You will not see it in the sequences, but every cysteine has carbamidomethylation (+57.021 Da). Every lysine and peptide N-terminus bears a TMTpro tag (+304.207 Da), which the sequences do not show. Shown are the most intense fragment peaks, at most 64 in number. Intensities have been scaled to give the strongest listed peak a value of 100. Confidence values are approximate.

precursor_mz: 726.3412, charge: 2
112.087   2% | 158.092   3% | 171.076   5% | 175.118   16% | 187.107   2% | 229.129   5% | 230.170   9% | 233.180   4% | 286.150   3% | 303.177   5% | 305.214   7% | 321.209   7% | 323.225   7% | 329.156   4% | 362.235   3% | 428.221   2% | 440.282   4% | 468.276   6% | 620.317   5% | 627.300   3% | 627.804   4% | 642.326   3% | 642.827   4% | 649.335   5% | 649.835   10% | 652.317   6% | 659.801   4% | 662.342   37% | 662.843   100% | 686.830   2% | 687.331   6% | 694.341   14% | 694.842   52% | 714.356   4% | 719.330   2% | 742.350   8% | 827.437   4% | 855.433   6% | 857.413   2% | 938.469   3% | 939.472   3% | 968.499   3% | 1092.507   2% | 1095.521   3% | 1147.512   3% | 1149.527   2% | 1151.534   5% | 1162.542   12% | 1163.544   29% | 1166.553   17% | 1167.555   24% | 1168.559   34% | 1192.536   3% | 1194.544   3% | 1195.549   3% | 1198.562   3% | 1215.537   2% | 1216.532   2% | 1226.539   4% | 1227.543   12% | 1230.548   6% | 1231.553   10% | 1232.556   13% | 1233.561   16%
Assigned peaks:
112.09 → immonium R-NH3
158.09 → y1-NH3
175.12 → y1
286.15 → y2-NH3
303.18 → y2
305.21 → tag ion
440.28 → a1
468.28 → b1
694.34 → p-CH4SO 2+
714.36 → a3
742.35 → b3
827.44 → a4
855.43 → b4
938.47 → b5-CH4SO
939.47 → b5-CH4SO isotope
Matches:
1. YCNLM[Oxidation]M[Oxidation]QR (confidence 90%)
Theoretical neutral mass: 1450.6692 Da
Share of listed intensity explained: 15%
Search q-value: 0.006
Protein match: Ribonuclease 4 (RNASE4, P34096)
Residues: 52-59
Species: Homo sapiens
Observed mass: 1450.668 Da
Order taken from the database: C2-N3

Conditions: The sample under study is from Homo sapiens. Digestion enzyme: trypsin. The spectra come from Orbitrap Exploris 480, and fragmentation was by HCD.